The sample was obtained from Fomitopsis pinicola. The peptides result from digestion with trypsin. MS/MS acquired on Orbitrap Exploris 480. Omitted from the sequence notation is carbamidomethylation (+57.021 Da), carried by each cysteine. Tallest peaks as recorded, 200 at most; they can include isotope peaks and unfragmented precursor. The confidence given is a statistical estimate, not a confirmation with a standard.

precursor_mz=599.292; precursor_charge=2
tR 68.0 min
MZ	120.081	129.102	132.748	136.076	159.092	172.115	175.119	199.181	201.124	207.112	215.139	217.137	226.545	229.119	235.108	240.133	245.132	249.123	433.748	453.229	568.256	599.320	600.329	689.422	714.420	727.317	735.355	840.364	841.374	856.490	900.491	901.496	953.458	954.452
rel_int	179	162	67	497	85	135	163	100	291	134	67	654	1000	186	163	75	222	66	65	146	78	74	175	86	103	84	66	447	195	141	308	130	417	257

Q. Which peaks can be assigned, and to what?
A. 217.14 a2; 840.36 y7; 953.46 y8; 245.13 b2; 841.37 y7 isotope; 120.08 Imm-F; 175.12 y1; 453.23 y3; 568.26 y4

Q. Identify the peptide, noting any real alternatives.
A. MLLGNTDFMR
Certainty: very high, 99%
Close rivals: none found

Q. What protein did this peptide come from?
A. Histone acetyltransferase type B catalytic subunit (FOMPIDRAFT_1037478, S8FAF4, Fomitopsis schrenkii), residues 294 to 303.

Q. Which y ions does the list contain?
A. y1, y3, y4, y7 and y8.

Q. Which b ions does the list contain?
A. b2.